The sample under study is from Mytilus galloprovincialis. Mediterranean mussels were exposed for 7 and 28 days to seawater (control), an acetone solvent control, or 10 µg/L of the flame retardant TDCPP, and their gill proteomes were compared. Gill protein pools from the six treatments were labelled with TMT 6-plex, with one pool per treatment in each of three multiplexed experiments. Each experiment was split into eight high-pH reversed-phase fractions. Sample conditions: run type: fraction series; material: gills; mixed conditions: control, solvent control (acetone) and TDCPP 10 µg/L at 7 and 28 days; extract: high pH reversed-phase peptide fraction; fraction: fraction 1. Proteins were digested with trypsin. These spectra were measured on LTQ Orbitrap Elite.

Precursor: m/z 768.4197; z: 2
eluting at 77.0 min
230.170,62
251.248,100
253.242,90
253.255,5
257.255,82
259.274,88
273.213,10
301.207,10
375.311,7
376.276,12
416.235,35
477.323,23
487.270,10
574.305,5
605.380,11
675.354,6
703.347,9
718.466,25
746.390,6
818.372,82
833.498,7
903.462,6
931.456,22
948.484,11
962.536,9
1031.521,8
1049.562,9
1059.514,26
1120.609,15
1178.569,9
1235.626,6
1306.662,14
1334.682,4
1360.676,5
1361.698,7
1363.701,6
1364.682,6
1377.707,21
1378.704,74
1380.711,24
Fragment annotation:
- 230.170: tag ion
- 273.213: a_1
- 301.207: b_1
- 376.276: y_1
- 416.235: b_2
- 477.323: y_2
- 487.270: b_3
- 574.305: b_4
- 605.380: y_3
- 675.354: a_5
- 703.347: b_5
- 718.466: y_4
- 818.372: b_6
- 833.498: y_5
- 903.462: a_7
- 931.456: b_7
- 962.536: y_6
- 1031.521: a_8
- 1049.562: y_7
- 1059.514: b_8
- 1120.609: y_8
- 1235.626: y_9
Top candidate: (+229.16)-ADASEDLQTK(+229.16), 0.99
Modified residues: a TMT 6/10/11-plex tag on the N-terminus and a TMT 6/10/11-plex tag on K10
Precursor error: +0.3 ppm
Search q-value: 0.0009
From protein: Sperm-associated antigen 6 (MGAL_10B072896, A0A8B6GL71)
Residues: 390-399
Species: Mytilus galloprovincialis
Residues the ladder does not order: none